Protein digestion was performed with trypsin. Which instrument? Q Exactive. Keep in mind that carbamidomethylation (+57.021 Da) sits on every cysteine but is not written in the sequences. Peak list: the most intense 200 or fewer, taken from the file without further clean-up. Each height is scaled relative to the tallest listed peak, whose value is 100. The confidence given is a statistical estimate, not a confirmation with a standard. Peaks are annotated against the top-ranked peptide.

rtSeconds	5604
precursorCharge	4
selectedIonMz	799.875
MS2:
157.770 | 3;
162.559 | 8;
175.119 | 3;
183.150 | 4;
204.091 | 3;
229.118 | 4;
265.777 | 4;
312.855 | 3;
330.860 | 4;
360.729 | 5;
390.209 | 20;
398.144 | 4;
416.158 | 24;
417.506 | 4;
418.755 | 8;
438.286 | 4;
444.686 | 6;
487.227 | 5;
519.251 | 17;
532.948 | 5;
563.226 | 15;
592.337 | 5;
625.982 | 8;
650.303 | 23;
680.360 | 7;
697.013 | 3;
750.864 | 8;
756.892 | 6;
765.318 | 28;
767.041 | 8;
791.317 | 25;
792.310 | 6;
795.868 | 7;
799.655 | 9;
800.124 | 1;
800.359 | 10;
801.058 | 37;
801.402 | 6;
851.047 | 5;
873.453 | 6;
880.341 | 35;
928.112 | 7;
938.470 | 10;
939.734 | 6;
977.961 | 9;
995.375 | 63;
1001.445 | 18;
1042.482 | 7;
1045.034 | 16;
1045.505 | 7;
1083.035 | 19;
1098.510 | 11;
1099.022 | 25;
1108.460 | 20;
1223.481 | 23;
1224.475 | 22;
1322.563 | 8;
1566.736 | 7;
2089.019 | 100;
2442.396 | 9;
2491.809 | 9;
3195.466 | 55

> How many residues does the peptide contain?
Length: 28 residues.

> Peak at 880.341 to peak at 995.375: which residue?
The gap amounts to 115.034; the matching residue is aspartate (D) at residue mass 115.027.

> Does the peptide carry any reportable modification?
No, none.

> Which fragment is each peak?
2089.019	b19
995.375	y8
880.341	y7
765.318	y6
791.317	b8
416.158	b3
650.303	y5
1223.481	y10
1224.475	y10 isotope
1108.460	y9
390.209	y3
1001.445	b10
519.251	y4
1045.034	b19²⁺
563.226	b4
1098.510	y18²⁺
977.961	y16²⁺
1322.563	y11
873.453	b16²⁺
444.686	b9²⁺
398.144	b3-H2O
229.118	internal-EV
175.119	y1
697.013	b19³⁺

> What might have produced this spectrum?
1) YDHFGGGGPILQLRPHEVDLDDDMESQR, probability 0.99

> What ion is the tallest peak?
m/z 2089.019 is labelled b19, which refers to the first 19 residues (YDHFGGGGPILQLRPHEVD), charge 1+.

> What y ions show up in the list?
y1, y3, y4, y5, y6, y7, y8, y9, y10, y11, y16 and y18.

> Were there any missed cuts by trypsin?
No site was missed.